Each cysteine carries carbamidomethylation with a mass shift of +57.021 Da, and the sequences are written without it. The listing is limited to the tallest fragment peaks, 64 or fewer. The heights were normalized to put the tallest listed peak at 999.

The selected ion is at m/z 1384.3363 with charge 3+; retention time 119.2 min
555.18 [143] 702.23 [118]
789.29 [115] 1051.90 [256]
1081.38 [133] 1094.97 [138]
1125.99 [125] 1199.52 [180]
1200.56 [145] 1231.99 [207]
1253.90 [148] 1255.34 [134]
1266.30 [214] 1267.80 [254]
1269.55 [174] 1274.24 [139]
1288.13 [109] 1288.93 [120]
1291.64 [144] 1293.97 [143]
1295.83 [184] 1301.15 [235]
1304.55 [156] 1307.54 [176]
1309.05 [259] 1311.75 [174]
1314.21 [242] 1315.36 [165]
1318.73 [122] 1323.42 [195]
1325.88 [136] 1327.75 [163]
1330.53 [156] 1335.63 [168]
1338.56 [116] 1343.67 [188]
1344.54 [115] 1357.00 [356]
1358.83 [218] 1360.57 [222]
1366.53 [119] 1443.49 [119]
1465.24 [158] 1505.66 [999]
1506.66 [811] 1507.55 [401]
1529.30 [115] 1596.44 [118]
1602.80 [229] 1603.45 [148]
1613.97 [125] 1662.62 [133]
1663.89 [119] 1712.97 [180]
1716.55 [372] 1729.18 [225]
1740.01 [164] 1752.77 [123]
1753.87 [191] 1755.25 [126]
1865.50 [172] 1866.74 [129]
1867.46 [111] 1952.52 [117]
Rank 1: DIWFGTPEGEFVSMGVISDGN[Deamidated]SYGVPDDLLYSFPVVIK [0.60] / DIWFGTPEGEFVSMGVISDGNSYGVPDDLLYSFPVVIK as its M+1 isotope [0.05]
The extra dalton could be deamidation or an isotope peak.
Fragment assignments for the first candidate: 555.18 -> y5, 702.23 -> b6-H2O or y6, 1274.24 -> b24++, 1293.97 -> y11, 1343.67 -> y25++, 1360.57 -> b12-H2O, 1505.66 -> y13, 1506.66 -> y13 isotope, 1603.45 -> y30++, 1716.55 -> y32++, 1752.77 -> b16

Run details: The protease here was trypsin. Acquired with CID fragmentation. The fragment scans are low resolution (about ±0.5 m/z).